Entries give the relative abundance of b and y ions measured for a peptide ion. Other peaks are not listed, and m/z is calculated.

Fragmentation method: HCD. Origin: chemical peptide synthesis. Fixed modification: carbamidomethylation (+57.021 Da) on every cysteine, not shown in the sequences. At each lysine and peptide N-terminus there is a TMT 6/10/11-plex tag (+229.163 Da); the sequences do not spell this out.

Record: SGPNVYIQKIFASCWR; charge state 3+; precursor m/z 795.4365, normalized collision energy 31
175.119(65) [y1]
317.202(36) [b1]
361.198(10) [y2]
374.224(33) [b2]
585.319(38) [b4]
608.261(23) [y4]
648.858(33) [y8^2+]
679.298(24) [y5]
684.388(59) [b5]
712.887(40) [y9^2+]
723.429(100) [b9^2+]
769.429(40) [y10^2+]
779.971(89) [b10^2+]
826.366(64) [y6]
847.451(61) [b6]
850.961(36) [y11^2+]
853.506(77) [b11^2+]
889.024(49) [b12^2+]
932.540(38) [b13^2+]
939.451(49) [y7]
960.535(27) [b7]
1006.043(33) [y14^2+]
1012.556(35) [b14^2+]
1034.554(61) [y15^2+]
1088.594(17) [b8]
1105.595(54) [b15^2+]
1296.708(15) [y8]
1424.767(30) [y9]

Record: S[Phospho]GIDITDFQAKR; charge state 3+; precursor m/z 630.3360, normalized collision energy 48
175.119(100) [y1]
266.692(2) [y2^2+]
366.240(3) [y4^2+]
397.169(40) [b1]
439.774(49) [y5^2+]
454.190(4) [b2]
497.288(3) [y6^2+]
532.377(5) [y2]
547.811(4) [y7^2+]
567.274(8) [b3]
604.353(10) [y8^2+]
661.867(2) [y9^2+]
682.301(24) [b4]
731.473(4) [y4]
993.568(5) [y6]
1094.616(7) [y7]
1207.700(4) [y8]

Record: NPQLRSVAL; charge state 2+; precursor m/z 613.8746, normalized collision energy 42
132.102(14) [y1]
203.139(17) [y2]
344.213(100) [b1]
419.758(26) [b5^2+]
441.266(8) [b2]
442.272(5) [y8^2+]
463.274(13) [b6^2+]
512.809(8) [b7^2+]
545.341(9) [y5]
548.327(7) [b8^2+]
569.324(55) [b3]
658.425(7) [y6]
682.409(19) [b4]
786.483(3) [y7]
838.510(2) [b5]
883.536(44) [y8]

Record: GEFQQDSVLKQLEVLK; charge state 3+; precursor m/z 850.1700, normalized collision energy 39
287.192(17) [b1]
376.276(100) [y1]
416.234(54) [b2]
489.360(62) [y2]
563.303(27) [b3]
588.428(45) [y3]
658.439(27) [y7^2+]
691.361(33) [b4]
714.981(24) [y8^2+]
717.471(41) [y4]
764.516(8) [y9^2+]
795.948(56) [b10^2+]
808.032(52) [y10^2+]
819.420(14) [b5]
830.555(37) [y5]
859.978(46) [b11^2+]
865.545(10) [y11^2+]
916.520(21) [b12^2+]
929.574(8) [y12^2+]
934.447(61) [b6]
958.613(24) [y6]
981.041(44) [b13^2+]
993.604(5) [y13^2+]
1021.479(22) [b7]
1030.575(19) [b14^2+]
1067.138(10) [y14^2+]
1087.117(11) [b15^2+]
1120.547(19) [b8]
1131.659(3) [y15^2+]
1233.631(13) [b9]
1315.871(7) [y7]
1428.955(4) [y8]

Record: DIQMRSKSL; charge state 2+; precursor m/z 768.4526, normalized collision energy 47
345.197(100) [b1]
458.281(32) [b2]
539.816(5) [y7^2+]
576.392(7) [y3]
586.340(47) [b3]
596.358(5) [y8^2+]
663.424(14) [y4]
717.380(12) [b4]
873.481(4) [b5]
960.513(8) [b6]
1078.624(4) [y7]
1191.708(7) [y8]

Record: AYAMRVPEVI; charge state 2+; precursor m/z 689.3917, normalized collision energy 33
132.102(4) [y1]
231.170(14) [y2]
301.207(32) [b1]
411.728(52) [b5^2+]
457.266(24) [y4]
461.263(25) [b6^2+]
464.271(13) [b2]
509.789(4) [b7^2+]
535.308(15) [b3]
556.334(4) [y5]
574.310(100) [b8^2+]
623.844(55) [b9^2+]
666.348(8) [b4]
712.435(5) [y6]
822.449(5) [b5]
843.476(6) [y7]
914.513(10) [y8]
921.518(3) [b6]
1077.576(18) [y9]
1147.613(3) [b8]

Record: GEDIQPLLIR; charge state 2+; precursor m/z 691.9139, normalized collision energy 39
175.119(65) [y1]
287.192(8) [b1]
288.203(9) [y2]
401.287(6) [y3]
416.234(13) [b2]
514.371(1) [y4]
531.261(100) [b3]
611.424(21) [y5]
644.345(38) [b4]
739.482(8) [y6]
772.404(86) [b5]
852.567(51) [y7]
869.457(5) [b6]
967.594(9) [y8]
982.541(19) [b7]
1095.625(9) [b8]
1096.636(6) [y9]
1208.709(8) [b9]

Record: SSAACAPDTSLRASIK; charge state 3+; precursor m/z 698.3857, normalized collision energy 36
317.202(10) [b1]
376.276(24) [y1]
404.234(9) [b2]
458.811(2) [y6^2+]
475.271(13) [b3]
489.360(7) [y2]
502.327(3) [y7^2+]
546.308(16) [b4]
552.851(100) [y8^2+]
576.392(13) [y3]
647.429(22) [y4]
658.890(11) [y10^2+]
694.409(5) [y11^2+]
706.339(22) [b5]
723.864(4) [b12^2+]
774.424(7) [y12^2+]
777.376(30) [b6]
802.899(3) [b14^2+]
809.943(10) [y13^2+]
845.461(8) [y14^2+]
859.441(5) [b15^2+]
888.977(13) [y15^2+]
989.456(35) [b8]
1104.694(3) [y8]
1177.536(3) [b10]
1316.774(8) [y10]
1387.811(3) [y11]

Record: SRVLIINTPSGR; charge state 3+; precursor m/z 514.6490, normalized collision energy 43
175.119(70) [y1]
208.616(12) [y4^2+]
232.140(15) [y2]
237.155(67) [b2^2+]
259.140(19) [y5^2+]
286.690(18) [b3^2+]
317.202(6) [b1]
319.172(20) [y3]
343.232(52) [b4^2+]
399.774(59) [b5^2+]
416.225(100) [y4]
456.316(27) [b6^2+]
473.303(8) [b2]
513.337(98) [b7^2+]
517.273(32) [y5]
563.861(19) [b8^2+]
572.372(8) [b3]
631.316(77) [y6]
685.456(20) [b4]
744.400(55) [y7]
798.540(20) [b5]
857.484(20) [y8]
911.624(6) [b6]
970.568(16) [y9]
1025.667(8) [b7]
1069.636(8) [y10]

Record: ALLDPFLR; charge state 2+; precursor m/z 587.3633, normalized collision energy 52
175.119(100) [y1]
288.203(13) [y2]
301.207(91) [b1]
414.291(65) [b2]
435.271(5) [y3]
527.375(23) [b3]
532.324(95) [y4]
642.402(64) [b4]
739.455(2) [b5]